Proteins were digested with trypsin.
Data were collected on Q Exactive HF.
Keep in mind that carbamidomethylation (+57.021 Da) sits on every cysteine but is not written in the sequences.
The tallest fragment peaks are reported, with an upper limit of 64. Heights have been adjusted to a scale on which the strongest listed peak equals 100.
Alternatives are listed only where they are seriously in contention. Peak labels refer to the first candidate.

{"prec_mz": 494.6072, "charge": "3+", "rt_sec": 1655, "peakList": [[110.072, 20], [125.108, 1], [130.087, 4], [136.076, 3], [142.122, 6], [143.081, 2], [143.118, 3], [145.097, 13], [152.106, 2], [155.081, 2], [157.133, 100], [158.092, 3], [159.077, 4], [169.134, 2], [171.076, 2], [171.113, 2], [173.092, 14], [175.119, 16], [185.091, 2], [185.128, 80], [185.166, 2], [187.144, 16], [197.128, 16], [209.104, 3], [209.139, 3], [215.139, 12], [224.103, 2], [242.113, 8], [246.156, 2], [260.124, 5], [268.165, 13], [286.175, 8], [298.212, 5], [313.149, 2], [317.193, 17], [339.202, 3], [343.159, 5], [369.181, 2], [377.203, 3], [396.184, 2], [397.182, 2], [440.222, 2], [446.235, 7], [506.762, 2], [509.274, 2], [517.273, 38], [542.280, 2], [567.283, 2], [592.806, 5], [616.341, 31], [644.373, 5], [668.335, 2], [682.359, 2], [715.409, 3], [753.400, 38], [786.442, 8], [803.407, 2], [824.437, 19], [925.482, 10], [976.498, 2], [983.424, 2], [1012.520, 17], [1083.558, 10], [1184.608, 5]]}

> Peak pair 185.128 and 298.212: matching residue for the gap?
The gap is 113.084, which matches leucine or isoleucine (L/I), residue mass 113.084.

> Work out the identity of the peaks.
175.12	y1
246.16	y2
317.19	y3
446.24	y4
517.27	y5
616.34	y6
753.40	y7
377.20	y7 2+
824.44	y8
925.48	y9
1012.52	y10
506.76	y10 2+
1083.56	y11
542.28	y11 2+
1184.61	y12
592.81	y12 2+
185.13	b2
298.21	b3
158.09	y1-NH3
157.13	a2
143.08	internal-AA
143.12	internal-VA-CO
145.10	internal-TA-CO
155.08	internal-TA-H2O
159.08	internal-AS
171.11	internal-VA
173.09	internal-TA
187.14	internal-LT-CO
197.13	internal-LT-H2O
209.10	internal-AH
215.14	internal-LT
242.11	internal-TAS-H2O
260.12	internal-TAS
268.17	internal-ALT-H2O
286.18	internal-ALT
343.16	internal-AEAA
397.18	internal-STAH
110.07	immonium H

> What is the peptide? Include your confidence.
LALTASTAHVAEAAR
Confidence in the match: 99%
Also possible: none in contention

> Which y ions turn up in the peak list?
y1, y2, y3, y4, y5, y6, y7, y8, y9, y10, y11 and y12.

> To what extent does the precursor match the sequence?
The mass error is 0.0 ppm, as the calculated m/z is 494.6072.